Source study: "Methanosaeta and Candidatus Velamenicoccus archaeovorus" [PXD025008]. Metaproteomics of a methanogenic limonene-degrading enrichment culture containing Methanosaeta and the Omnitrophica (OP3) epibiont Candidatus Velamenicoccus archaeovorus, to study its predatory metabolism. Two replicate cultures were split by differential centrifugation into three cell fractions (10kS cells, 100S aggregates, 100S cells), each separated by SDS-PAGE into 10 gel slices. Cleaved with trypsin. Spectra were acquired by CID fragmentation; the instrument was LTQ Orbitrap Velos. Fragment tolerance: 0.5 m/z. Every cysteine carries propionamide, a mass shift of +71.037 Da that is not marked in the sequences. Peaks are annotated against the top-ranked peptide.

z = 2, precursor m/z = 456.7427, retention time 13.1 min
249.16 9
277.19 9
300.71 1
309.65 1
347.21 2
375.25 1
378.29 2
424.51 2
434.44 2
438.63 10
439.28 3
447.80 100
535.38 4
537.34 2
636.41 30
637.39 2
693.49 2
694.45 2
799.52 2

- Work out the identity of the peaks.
  prec-H2O++	447.80
y6	636.41
a2	249.16
b2	277.19
y5	535.38
b3	378.29
y4	434.44
b6	637.39
y3	347.21

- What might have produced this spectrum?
  IYTTSATR [99%]

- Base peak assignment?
  The m/z 447.80 peak is prec-H2O++, meaning the whole peptide after loss of water.

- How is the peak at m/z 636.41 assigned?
  The peak at m/z 636.41 comes from y6, that is, the last 6 residues (TTSATR), charge 1+.

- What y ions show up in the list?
  y3, y4, y5 and y6.

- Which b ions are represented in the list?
  b2, b3 and b6.